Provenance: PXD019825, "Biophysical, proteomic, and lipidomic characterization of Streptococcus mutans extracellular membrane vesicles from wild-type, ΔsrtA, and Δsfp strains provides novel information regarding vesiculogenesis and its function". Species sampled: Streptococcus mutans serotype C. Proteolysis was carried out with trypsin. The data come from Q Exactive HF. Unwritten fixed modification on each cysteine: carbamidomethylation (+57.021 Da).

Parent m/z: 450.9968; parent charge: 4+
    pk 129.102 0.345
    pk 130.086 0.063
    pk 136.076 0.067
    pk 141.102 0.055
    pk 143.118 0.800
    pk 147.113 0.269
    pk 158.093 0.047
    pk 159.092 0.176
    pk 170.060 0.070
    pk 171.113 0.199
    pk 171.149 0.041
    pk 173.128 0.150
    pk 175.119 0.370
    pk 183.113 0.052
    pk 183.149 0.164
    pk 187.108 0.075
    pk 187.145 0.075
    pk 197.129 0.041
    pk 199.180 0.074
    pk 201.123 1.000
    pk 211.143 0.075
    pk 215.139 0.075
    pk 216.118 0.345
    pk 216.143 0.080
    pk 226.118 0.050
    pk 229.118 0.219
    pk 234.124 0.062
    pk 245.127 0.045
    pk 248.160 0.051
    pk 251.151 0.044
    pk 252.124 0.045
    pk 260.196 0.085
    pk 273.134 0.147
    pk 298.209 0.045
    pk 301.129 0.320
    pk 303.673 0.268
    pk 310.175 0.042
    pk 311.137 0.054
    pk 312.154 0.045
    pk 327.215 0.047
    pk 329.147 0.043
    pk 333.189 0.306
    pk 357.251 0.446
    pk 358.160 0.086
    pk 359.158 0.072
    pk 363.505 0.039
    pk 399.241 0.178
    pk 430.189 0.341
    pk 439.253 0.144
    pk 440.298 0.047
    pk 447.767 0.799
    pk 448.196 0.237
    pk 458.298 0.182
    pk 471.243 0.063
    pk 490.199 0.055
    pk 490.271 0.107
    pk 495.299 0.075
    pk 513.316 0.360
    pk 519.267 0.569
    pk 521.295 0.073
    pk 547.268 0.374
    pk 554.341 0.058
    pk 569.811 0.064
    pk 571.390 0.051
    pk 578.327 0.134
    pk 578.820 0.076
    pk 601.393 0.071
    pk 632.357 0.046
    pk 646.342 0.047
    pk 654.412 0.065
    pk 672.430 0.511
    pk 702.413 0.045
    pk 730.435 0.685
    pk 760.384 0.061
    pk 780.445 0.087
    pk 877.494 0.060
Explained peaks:
  136.076 Imm-Y
  158.093 y1-NH3
  175.119 y1
  226.118 PGA internal
  273.134 a2
  301.129 b2
  399.241 y7^2+
  430.189 b3-H2O
  439.253 y8-NH3^2+
  447.767 y8^2+
  448.196 b3
  513.316 y5
  521.295 y9^2+
  547.268 b4
  569.811 y10-NH3^2+
  578.327 y10^2+
  646.342 b5
  760.384 b6
  780.445 y7-NH3
  877.494 y8-NH3
Suggested sequence: HYFVVNFPQRPGALR (very strong)
Formula: C85H125N25O19; Bonds covered: 9 of 14; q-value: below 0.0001; Protein's organism: Streptococcus mutans; Observed mass: 1799.958 Da